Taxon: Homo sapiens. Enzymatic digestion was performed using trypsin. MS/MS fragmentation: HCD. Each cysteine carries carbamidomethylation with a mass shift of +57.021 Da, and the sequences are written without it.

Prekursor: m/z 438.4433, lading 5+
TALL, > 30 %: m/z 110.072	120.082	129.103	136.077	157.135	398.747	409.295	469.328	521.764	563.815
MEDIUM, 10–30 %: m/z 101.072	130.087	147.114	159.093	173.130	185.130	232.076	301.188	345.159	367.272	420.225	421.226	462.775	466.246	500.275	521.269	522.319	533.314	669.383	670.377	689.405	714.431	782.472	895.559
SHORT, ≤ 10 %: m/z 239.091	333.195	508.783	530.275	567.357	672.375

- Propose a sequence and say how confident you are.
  {"KTAPYKNVNIQNFHISWK": "99%"}

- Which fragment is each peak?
  imm. Q 101.072, imm. H 110.072, imm. F 120.082, y1-H2O 129.103, y1-NH3 130.087, imm. Y 136.077, y1 147.114, imm. W 159.093, b3 301.188, y2 333.195, y3 420.225, y7++ 466.246, b9-NH3++ 500.275, b9++ 508.783, y8-H2O++ 521.269, y8-NH3++ 521.764, y8++ 530.275, y4 533.314, y5 670.377, b6-NH3 672.375, b6 689.405

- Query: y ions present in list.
  y1, y2, y3, y4, y5, y7 and y8.

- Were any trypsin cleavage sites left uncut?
  Yes, 2; the enzyme did not cut after K1 and K6.